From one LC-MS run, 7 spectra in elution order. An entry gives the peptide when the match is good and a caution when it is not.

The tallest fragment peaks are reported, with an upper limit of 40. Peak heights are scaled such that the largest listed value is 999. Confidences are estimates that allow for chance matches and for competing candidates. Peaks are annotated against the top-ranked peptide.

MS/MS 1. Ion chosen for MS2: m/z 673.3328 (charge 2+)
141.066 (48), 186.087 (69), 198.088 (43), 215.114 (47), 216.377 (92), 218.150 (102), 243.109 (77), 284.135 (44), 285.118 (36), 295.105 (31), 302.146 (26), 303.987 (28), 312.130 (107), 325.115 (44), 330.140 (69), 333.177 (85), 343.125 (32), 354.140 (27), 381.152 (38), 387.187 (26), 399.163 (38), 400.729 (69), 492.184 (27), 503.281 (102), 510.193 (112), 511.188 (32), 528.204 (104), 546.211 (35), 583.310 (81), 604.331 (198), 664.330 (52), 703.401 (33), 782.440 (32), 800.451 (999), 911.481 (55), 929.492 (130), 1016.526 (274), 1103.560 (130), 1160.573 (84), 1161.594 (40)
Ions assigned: none made
Putative peptide: unidentified
Precursor neutral mass: 1344.651 Da

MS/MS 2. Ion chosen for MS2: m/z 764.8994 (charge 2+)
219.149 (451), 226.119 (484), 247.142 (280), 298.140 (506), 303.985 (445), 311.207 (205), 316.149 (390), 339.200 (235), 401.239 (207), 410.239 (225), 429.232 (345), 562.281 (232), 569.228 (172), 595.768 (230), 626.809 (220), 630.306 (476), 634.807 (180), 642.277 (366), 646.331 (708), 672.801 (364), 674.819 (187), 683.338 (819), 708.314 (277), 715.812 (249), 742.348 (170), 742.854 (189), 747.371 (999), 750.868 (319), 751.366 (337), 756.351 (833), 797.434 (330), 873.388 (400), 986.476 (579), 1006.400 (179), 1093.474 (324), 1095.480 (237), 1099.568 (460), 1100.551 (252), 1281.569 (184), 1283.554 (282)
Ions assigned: b3-H2O at 298.140, b3 at 316.149, a4 at 401.239, b4 at 429.232, y5 at 630.306, y7 at 873.388, y8 at 986.476, y9 at 1099.568
Putative peptide: VSEIIINEPEEQK picked at isotope +1
P(correct): 0.90
Precursor neutral mass: 1527.784 Da (M+1 peak)

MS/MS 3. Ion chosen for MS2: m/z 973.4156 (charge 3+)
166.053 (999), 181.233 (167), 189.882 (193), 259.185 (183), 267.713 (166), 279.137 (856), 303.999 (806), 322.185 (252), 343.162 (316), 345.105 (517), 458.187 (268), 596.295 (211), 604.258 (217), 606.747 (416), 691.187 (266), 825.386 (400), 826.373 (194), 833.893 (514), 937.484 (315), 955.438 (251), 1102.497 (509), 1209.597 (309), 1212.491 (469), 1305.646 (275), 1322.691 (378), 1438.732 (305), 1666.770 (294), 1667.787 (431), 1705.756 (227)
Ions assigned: y2 at 322.185, y10 2+ at 606.747, b11 at 955.438, b12 at 1102.497, y10 at 1212.491, b17 at 1705.756
Putative peptide: TSTGSAGGQHAFPYVEDPSDEEM(ox)ADFR picked at isotope +1
P(correct): 0.60
Other contenders: another sequence or form (0.40)
Precursor neutral mass: 2917.225 Da (M+1 peak)

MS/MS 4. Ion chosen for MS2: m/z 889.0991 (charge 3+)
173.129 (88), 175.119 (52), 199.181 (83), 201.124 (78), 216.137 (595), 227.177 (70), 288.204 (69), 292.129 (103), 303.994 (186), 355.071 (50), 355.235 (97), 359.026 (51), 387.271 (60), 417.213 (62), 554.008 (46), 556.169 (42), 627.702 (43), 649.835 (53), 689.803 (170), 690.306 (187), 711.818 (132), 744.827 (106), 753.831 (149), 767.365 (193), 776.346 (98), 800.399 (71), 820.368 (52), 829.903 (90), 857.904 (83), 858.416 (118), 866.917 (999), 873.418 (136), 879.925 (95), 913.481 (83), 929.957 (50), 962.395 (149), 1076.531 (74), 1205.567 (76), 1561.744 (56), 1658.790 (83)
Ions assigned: a2 at 173.129, b2 at 201.124, y8 at 800.399, y15 2+ at 829.903, y16 2+ at 873.418, y9 at 913.481, y17 2+ at 929.957, y10 at 1076.531, y11 at 1205.567, y14 at 1561.744, y15 at 1658.790
Putative peptide: SLYQEANISPEQVEYIEAHGTGTK picked at isotope +1
P(correct): 0.90
Precursor neutral mass: 2664.275 Da (M+1 peak)

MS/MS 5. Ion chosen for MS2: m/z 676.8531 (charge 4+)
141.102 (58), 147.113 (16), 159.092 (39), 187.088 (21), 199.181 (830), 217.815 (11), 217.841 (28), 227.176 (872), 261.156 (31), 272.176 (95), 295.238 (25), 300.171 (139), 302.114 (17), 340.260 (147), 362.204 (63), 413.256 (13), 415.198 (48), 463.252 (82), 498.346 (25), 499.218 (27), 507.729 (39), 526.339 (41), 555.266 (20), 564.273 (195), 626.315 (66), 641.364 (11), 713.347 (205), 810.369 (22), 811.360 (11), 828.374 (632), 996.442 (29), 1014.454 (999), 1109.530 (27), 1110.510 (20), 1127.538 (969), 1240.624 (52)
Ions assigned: none made
Putative peptide: no confident match
Precursor neutral mass: 2703.383 Da

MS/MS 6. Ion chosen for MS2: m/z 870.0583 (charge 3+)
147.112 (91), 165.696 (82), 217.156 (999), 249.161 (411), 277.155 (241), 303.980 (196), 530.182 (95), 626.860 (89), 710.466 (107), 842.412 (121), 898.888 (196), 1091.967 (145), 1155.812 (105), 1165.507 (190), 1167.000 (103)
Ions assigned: y1 at 147.112, a2 at 249.161, b2 at 277.155, y18 2+ at 898.888, y22 2+ at 1091.967, y23 2+ at 1165.507
Putative peptide: IYFGSEIPHMFM(ox)DSGPGSSSSAASK picked at isotope +2
P(correct): 0.35
Other contenders: IYFGSEIPHM(ox)FMDSGPGSSSSAASK picked at isotope +2 (0.25); another sequence or form (0.40)
Localization is not certain.
Precursor neutral mass: 2607.153 Da (M+2 peak)

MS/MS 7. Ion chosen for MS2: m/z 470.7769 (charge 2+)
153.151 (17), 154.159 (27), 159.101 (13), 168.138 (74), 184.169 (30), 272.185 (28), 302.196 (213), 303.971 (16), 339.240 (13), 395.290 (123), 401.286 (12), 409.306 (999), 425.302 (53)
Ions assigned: y3 at 401.286
Putative peptide: PDVDIILR
P(correct): 0.30
Other contenders: another sequence or form (0.70)
Precursor neutral mass: 939.539 Da

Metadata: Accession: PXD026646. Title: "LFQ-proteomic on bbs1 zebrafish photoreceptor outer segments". The sample was taken from Danio rerio. The sample: material: photoreceptor outer segments (retina); genotype: wild type sibling; time: adult, 5 months; extract: sucrose gradient enriched outer segments. Protein digestion was performed with trypsin. Tandem mass spectra were obtained on Q Exactive HF by means of HCD fragmentation.